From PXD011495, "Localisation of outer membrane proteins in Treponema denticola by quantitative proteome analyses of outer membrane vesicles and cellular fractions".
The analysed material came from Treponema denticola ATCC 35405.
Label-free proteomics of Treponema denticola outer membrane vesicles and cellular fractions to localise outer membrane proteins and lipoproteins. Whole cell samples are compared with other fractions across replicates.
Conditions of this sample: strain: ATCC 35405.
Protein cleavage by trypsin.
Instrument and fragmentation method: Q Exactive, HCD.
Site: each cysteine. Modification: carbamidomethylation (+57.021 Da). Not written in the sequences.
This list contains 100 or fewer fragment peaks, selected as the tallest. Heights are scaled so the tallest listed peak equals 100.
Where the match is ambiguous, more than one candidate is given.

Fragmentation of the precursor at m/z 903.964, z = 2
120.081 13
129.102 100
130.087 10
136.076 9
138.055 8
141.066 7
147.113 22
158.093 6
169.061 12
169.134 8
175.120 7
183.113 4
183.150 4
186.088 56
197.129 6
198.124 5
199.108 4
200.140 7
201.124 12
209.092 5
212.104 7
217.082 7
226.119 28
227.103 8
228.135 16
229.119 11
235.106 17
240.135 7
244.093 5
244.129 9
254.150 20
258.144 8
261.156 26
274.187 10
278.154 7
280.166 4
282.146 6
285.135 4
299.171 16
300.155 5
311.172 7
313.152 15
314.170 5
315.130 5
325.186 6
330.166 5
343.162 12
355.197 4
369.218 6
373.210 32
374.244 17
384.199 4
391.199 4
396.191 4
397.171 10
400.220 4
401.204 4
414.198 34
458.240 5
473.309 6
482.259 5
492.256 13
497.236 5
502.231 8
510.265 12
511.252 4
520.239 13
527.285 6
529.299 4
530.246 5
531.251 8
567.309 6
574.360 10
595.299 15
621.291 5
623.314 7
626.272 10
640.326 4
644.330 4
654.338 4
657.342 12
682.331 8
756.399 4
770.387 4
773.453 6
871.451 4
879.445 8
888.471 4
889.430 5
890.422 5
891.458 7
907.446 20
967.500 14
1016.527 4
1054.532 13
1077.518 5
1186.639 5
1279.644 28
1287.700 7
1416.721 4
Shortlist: {"DFKETGLQDAQTVLNK": "98%"}
Elemental formula: C78H127N21O28
Calculated mass: 1805.9159 Da
Bonds covered: 11 of 15
Protein's organism: Treponema denticola
Measured neutral mass: 1805.913 Da
Residues whose order the peaks leave open: D1-K3, G6-L7, A10-Q11
Peaks accounted for:
147.113 y1
261.156 y2
374.244 y3
473.309 y4
574.360 y5
773.453 y7
888.471 y8
1016.527 y9
1186.639 y11
1287.700 y12
1416.721 y13
391.199 b3
520.239 b4
621.291 b5
129.102 y1-H2O
130.087 y1-NH3
244.129 y2-NH3
871.451 y8-NH3
502.231 b4-H2O
235.106 a2
120.081 immonium F
Probable co-eluting peptide: ANLDLPQSPNVFHPEK (2+), giving b2 186.088, b3 299.171, y3 373.210, b4 414.198, y4 510.265, b5 527.285, y8 967.500, y9 1054.532, y11 1279.644